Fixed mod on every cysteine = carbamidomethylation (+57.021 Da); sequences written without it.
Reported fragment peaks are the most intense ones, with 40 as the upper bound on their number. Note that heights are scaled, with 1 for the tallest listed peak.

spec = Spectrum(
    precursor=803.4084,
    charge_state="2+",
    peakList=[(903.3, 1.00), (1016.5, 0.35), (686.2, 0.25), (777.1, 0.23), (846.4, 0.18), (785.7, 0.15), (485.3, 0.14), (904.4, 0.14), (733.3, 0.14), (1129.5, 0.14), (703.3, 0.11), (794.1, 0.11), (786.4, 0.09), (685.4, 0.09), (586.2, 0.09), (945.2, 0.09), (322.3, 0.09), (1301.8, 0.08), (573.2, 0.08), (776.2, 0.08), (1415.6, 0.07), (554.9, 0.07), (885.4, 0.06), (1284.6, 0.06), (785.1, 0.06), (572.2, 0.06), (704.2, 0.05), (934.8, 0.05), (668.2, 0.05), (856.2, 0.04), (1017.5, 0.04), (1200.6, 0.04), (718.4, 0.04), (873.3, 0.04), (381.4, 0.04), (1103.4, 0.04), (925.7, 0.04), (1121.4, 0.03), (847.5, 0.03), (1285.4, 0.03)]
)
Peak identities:
  322.3 y2
  485.3 y3
  586.2 y4
  733.3 y5
  846.4 y6
  903.3 y7
  1016.5 y8
  1129.5 y9
  1200.6 y10
  1301.8 y11
  1415.6 y12
  703.3 b6
  1121.4 b10
  885.4 y7-H2O
  572.2 b5-H2O
  573.2 b5-NH3
  685.4 b6-H2O
  686.2 b6-NH3
  1103.4 b10-H2O
  704.2 b6 M+1
  847.5 y6 M+1
  904.4 y7 M+1
  1017.5 y8 M+1
Shortlist:
* W[Trp->Kynurenin]NTALIGLM[Oxidation]TYFR, 0.90
Elemental formula: C74H112N18O20S; Cleavages seen: 11 of 12; Protein: Pre-mRNA-processing-splicing factor 8 (PRPF8, Q6P2Q9); Location: 1263-1275; Observed mass: 1604.802 Da; Order taken from the database: F12-R13

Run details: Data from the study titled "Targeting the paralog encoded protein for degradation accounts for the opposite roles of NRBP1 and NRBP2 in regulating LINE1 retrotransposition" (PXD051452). The sample originates from Homo sapiens. Conditions of this sample: strain: MCF-7; material: cells; extract: immunoprecipitate, in-gel trypsin digest. Proteins were cut into peptides with trypsin. Fragment tolerance: 0.5 m/z.